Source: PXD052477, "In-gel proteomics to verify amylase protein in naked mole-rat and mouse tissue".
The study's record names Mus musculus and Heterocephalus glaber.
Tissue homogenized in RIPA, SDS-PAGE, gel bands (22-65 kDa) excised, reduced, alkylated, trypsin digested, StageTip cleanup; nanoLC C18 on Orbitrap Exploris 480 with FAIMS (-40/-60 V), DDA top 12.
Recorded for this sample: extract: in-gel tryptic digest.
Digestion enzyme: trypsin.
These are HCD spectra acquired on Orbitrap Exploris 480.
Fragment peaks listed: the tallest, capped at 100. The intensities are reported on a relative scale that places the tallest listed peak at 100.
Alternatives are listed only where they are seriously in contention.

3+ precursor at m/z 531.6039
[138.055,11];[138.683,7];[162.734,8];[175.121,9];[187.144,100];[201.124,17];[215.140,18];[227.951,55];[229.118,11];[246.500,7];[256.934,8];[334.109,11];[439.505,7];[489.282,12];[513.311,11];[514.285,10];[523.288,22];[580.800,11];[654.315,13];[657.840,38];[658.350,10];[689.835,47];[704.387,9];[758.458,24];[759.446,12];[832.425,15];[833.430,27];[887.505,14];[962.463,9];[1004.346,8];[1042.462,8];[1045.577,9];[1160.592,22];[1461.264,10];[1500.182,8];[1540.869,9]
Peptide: TIAM[+15.9949]DGTEGLVRGQ[+0.9840]K
Confidence in the match: 0.95
Could also be: n/a
Mods: oxidation on M4 and deamidation on Q14
Formula: C65H113N19O25S
Theoretical neutral mass: 1591.7876 Da
Error: +1.4 ppm
Bonds covered: 7 of 14
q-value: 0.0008
Order not fixed by the main ion series: T1-I2, G6-T7, G9-V11, R12-K15
Fragment ions: 187.14 a(2); 689.84 y(13)++; 657.84 y(13)-CH4SO++; 758.46 y(7); 523.29 y(10)++; 1160.59 y(11); 215.14 b(2); 887.51 y(8); 654.32 y(12)++; 489.28 y(4); 580.80 y(11)++; 334.11 int AM[+15.9949]D; 514.29 y(10)-H2O++; 1045.58 y(10)